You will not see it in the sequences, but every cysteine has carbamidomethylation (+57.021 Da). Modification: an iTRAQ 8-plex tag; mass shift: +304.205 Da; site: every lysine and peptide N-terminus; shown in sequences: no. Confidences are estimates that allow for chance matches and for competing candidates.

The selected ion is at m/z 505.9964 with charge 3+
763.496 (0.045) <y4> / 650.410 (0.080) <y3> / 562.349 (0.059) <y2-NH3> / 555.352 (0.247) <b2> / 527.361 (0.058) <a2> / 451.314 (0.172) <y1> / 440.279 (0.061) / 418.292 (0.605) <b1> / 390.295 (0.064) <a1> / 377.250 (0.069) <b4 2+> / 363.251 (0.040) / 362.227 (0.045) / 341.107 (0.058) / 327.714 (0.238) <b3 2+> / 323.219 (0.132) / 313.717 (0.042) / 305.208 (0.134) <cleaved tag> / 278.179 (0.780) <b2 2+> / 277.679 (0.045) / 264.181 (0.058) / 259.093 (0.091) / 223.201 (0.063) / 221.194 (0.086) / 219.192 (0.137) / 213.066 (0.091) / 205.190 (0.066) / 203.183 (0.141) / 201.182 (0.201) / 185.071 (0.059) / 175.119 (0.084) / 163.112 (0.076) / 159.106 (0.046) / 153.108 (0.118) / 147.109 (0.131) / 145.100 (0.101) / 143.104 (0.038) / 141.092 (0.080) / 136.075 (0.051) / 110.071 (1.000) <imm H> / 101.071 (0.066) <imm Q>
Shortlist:
1) IHVVLAQK	99%
Mods: only the fixed ones
Intensity explained: 63%
Bond coverage: 6 of 7
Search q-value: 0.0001

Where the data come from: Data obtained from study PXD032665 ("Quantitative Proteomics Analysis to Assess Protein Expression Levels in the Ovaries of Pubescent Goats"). The sample was obtained from Capra hircus. Recorded for this sample: strain: Anhui white goat; material: ovary; itraq mix: prepubertal and pubertal ovaries. Proteolytic enzyme: trypsin. The instrument used was Q Exactive HF.